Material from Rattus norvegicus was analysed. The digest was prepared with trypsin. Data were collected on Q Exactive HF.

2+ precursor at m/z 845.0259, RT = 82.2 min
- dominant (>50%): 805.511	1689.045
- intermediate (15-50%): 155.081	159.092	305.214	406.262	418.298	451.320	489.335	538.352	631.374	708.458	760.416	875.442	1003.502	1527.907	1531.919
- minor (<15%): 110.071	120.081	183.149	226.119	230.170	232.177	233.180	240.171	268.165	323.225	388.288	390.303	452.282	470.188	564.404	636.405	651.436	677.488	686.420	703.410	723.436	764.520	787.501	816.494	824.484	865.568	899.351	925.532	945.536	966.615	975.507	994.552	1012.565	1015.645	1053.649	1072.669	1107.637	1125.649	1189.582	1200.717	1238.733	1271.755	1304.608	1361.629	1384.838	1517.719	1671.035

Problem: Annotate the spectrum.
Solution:
* 451.320 = y1
* 564.404 = y2
* 677.488 = y3
* 764.520 = y4
* 865.568 = y5
* 966.615 = y6
* 1053.649 = y7
* 1200.717 = y8
* 1271.755 = y9
* 418.298 = b1
* 489.335 = b2
* 636.405 = b3
* 723.436 = b4
* 824.484 = b5
* 925.532 = b6
* 1012.565 = b7
* 1125.649 = b8
* 1238.733 = b9
* 994.552 = b7-H2O
* 1107.637 = b8-H2O
* 390.303 = a1
* 1689.045 = p
* 120.081 = immonium F
* 305.214 = whole tag

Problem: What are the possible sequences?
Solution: [TMTpro]-IAFSTTSLLK[TMTpro] - secure

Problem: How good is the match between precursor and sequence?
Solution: The error is +0.2 ppm relative to the theoretical m/z of 845.0258.

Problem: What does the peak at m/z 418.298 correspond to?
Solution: That peak, m/z 418.298, is b1: the first residue (I), charge 1+.

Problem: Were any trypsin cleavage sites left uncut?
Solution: Missed sites: 0.